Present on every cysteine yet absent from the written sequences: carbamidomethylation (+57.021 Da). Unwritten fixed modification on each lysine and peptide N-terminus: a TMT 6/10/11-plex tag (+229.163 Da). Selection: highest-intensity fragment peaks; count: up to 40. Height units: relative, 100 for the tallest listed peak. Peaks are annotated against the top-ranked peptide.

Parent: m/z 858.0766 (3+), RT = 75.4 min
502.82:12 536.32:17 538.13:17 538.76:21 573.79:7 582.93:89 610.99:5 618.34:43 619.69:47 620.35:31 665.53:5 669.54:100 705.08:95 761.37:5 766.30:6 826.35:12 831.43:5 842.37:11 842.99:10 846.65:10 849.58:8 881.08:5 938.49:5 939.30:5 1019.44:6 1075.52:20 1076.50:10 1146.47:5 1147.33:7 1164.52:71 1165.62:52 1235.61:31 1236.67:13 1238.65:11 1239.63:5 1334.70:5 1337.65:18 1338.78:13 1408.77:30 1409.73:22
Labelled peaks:
y2	536.32
y3	665.53
y4	766.30
y6	938.49
y8	1164.52
y8^2	582.93
y9	1235.61
y9^2	618.34
y10	1334.70
y13^2	849.58
b5	761.37
b8^2	502.82
b9	1075.52
b10	1238.65
b10^2	619.69
b11	1337.65
b11^2	669.54
b12	1408.77
b12^2	705.08
b15^2	846.65
b18^2	1019.44
y8-H2O	1146.47
b10-H2O^2	610.99
b9 iso1	1076.50
y8 iso1	1165.62
y9 iso1	1236.67
b10 iso1	1239.63
b11 iso1	1338.78
b12 iso1	1409.73
Possible sequences:
1) AETTEGGEAYVAPEGDTECK (confidence 0.99)
PTMs: only the fixed ones
Chemical formula: C102[13C]8H172N24[15N]2O42S
Theoretical neutral mass: 2571.2052 Da
Mass error: +1.1 ppm
Residues the ladder does not order: A1-E5, P13-E14, C19-K20

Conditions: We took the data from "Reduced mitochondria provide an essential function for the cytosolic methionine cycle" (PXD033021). The biological source of the sample is Paratrimastix pyriformis. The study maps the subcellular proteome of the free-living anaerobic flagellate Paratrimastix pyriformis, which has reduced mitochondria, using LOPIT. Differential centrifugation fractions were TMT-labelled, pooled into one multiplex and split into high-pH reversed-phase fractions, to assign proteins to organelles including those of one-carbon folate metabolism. Sample details: material: cells; tmt channels: differential centrifugation subcellular fractions (LOPIT). The proteins underwent trypsin digestion. Measured on Orbitrap Fusion (CID). Fragments were measured at unit resolution, so match them within 0.5 m/z.